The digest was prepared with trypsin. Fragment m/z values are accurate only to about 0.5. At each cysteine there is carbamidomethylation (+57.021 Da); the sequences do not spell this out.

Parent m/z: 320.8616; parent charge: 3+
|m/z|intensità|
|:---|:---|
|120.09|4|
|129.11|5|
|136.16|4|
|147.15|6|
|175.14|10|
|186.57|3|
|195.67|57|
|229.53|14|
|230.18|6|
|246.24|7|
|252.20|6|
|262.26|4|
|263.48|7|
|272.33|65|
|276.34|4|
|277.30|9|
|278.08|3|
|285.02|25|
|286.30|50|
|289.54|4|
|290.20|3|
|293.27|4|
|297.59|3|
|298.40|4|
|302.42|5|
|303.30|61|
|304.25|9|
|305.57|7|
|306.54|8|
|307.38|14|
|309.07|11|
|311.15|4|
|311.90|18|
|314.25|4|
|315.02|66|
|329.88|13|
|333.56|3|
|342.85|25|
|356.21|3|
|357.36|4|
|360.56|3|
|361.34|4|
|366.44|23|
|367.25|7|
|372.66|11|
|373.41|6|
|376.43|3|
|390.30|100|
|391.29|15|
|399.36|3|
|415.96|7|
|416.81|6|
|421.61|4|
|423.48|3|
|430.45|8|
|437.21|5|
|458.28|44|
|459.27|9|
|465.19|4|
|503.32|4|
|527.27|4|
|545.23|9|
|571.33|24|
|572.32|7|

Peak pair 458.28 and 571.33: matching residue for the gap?
Delta = 113.05; match: leucine or isoleucine (L/I) (residue mass 113.08).

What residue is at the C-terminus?
The residue is lysine (K).

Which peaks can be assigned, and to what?
147.15 y(1); 246.24 y(2); 303.30 y(3); 390.30 y(4); 195.67 y(4)^2; 503.32 y(5); 366.44 y(7)^2; 430.45 y(8)^2; 230.18 b(2); 458.28 b(4); 229.53 b(4)^2; 571.33 b(5); 286.30 b(5)^2; 329.88 b(6)^2; 277.30 b(5)-H2O^2; 315.02 p-H2O^3; 391.29 y(4) isotope; 459.27 b(4) isotope; 572.32 b(5) isotope

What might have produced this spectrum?
#1 TKLDISGVK (very high)

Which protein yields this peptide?
Large ribosomal subunit protein eL6 (A0A8W8KGA0), residues 136 to 144; it is shared, with other genes numbering 10.

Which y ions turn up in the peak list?
y1, y2, y3, y4, y5, y7 and y8.